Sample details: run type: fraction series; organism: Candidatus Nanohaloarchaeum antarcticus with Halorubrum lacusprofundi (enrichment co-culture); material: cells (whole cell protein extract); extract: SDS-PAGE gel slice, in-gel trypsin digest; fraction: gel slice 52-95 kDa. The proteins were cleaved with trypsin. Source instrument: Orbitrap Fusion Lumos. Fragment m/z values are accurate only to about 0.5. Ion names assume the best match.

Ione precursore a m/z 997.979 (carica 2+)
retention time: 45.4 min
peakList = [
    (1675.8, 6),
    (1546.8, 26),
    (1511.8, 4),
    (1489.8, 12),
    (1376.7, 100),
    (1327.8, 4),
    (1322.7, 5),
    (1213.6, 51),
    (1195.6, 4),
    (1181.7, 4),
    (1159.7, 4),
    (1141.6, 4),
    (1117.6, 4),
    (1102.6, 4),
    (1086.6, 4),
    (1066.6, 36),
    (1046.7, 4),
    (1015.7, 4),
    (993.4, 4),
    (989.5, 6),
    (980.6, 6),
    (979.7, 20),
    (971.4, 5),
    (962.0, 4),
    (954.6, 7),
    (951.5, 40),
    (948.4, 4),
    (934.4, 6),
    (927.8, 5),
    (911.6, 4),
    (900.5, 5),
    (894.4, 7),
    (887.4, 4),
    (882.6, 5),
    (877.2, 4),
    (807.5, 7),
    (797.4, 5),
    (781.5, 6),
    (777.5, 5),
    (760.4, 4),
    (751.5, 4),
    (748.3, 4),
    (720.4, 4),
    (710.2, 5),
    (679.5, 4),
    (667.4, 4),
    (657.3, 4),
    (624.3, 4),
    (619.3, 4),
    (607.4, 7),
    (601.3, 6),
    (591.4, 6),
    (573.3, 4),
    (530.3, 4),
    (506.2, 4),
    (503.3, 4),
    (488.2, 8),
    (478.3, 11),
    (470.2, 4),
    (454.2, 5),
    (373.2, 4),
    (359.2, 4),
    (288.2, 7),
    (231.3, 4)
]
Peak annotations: 478.3 y4, 607.4 y5, 720.4 y6, 807.5 y7, 894.4 y8, 951.5 y9, 1066.6 y10, 1213.6 y11, 1376.7 y12, 1489.8 y13, 1546.8 y14, 1675.8 y15, 506.2 b5, 619.3 b6, 934.4 y9-NH3, 1195.6 y11-H2O, 488.2 b5-H2O, 601.3 b6-H2O, 911.6 b8-H2O, 591.4 a6
Best hit: AFTEGIYFDGSSIEGFVR
Confidence in the match: near certain, 99%
Mods: none
Chemical formula: C92H131N21O29
Calculated mass: 1993.9422 Da
Bonds covered: 12 of 17
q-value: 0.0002
Observed mass: 1993.943 Da
Residues the ladder does not order: A1-T3, G15-R18